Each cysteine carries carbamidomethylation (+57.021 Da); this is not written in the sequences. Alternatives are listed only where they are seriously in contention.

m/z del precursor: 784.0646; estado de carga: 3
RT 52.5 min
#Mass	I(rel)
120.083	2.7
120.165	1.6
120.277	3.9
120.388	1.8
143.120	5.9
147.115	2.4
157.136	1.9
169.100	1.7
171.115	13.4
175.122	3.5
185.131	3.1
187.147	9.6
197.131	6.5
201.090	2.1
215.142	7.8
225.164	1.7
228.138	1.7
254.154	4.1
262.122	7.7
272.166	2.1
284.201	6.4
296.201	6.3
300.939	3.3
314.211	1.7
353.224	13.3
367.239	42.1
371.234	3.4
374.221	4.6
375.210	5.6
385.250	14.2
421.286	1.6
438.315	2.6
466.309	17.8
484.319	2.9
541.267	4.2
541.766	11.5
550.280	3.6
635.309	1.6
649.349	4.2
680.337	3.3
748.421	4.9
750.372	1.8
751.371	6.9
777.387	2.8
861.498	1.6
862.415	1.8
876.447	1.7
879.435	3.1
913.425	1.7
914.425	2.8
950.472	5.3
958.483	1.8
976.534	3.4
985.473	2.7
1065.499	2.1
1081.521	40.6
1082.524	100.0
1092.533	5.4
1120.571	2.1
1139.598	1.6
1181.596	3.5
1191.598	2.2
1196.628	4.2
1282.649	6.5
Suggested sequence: TIEDKEEINASGLAQAFDN[+0.9840]GVK (prob. 0.65)
Labelled peaks: y1 147.115, y6 680.337, y7 751.371, y8 879.435, y9 950.472, y11 1120.571, b2 215.142, b8 958.483, y8-NH3 862.415, b2-H2O 197.131, b12-H2O²⁺ 635.309, a2 187.147, Imm-F 120.083

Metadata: The digesting enzyme was trypsin. How were the spectra acquired? On Q Exactive HF-X, using HCD.